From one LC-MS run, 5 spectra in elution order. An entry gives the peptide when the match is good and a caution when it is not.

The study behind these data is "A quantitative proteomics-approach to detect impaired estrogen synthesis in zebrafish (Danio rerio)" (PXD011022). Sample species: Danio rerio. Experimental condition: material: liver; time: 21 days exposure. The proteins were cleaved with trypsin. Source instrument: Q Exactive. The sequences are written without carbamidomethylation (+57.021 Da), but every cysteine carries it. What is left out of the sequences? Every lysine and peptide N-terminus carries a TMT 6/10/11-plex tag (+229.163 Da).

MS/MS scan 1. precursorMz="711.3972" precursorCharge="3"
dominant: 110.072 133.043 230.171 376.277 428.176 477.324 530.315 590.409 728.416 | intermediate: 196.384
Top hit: AQTPTPGSADLCLITK as its M+1 isotope (prob. 90%)
Mods: only the fixed ones
Theoretical neutral mass: 2130.1760 Da
Matched intensity: 91%
Bond coverage: 5 of 15
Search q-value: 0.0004
Observed mass: 2131.170 Da (M+1 peak)
What each peak is: 133.043 [imm C(cam)], 230.171 [cleaved tag], 376.277 [y1], 428.176 [internal PGSAD], 477.324 [y2], 530.315 [b3], 590.409 [y3], 728.416 [b5]

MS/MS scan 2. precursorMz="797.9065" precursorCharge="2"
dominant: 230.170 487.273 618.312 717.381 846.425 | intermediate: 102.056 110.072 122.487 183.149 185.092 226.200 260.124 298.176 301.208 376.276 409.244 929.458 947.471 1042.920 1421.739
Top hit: AGEMVETLTVGGTT (prob. 90%)
Mods: only the fixed ones
Theoretical neutral mass: 1593.8123 Da
Matched intensity: 78%
Bond coverage: 6 of 13
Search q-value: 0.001
Observed mass: 1593.798 Da
Termini: one end was not made by the enzyme
What each peak is: 102.056 [y1-H2O], 230.170 [cleaved tag], 260.124 [y3-H2O], 301.208 [b1], 487.273 [b3], 618.312 [b4], 717.381 [b5], 846.425 [b6], 929.458 [b7-H2O], 947.471 [b7]

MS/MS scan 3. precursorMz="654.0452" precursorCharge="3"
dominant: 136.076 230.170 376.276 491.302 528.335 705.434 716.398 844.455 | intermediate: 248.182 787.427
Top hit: GAGLMGAGIAQVTIDK (prob. 90%)
Mods: only the fixed ones
Theoretical neutral mass: 1959.1229 Da
Matched intensity: 92%
Bond coverage: 7 of 15
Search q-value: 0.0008
Observed mass: 1959.114 Da
Termini: one end was not made by the enzyme
What each peak is: 230.170 [cleaved tag], 376.276 [y1], 491.302 [y2], 528.335 [b4], 705.434 [y4], 716.398 [b6], 787.427 [b7], 844.455 [b8]

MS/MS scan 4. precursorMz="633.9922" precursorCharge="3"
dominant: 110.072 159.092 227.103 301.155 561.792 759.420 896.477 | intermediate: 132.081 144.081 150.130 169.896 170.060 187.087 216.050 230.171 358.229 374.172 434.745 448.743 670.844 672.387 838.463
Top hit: QVGGTSHPEFALEWL (prob. 75%)
Observed mass: 1898.955 Da
What each peak is: 110.072 [imm H], 159.092 [imm W], 227.103 [internal PE], 230.171 [cleaved tag], 358.229 [b1], 374.172 [internal PEF], 448.743 [b7^2], 561.792 [b9^2], 670.844 [b11^2], 672.387 [b5], 759.420 [b6], 896.477 [b7]

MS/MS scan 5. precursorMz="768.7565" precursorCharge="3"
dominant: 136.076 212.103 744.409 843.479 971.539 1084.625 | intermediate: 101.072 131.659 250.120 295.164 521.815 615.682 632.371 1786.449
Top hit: LGQSEVQLVQTVIDGVNYL (prob. 90%)
Mods: only the fixed ones
Theoretical neutral mass: 2303.2576 Da
Matched intensity: 76%
Bond coverage: 5 of 18
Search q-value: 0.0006
Observed mass: 2303.248 Da
Termini: one end was not made by the enzyme
What each peak is: 101.072 [imm Q], 136.076 [imm Y], 295.164 [y2], 744.409 [b5], 843.479 [b6], 971.539 [b7], 1084.625 [b8]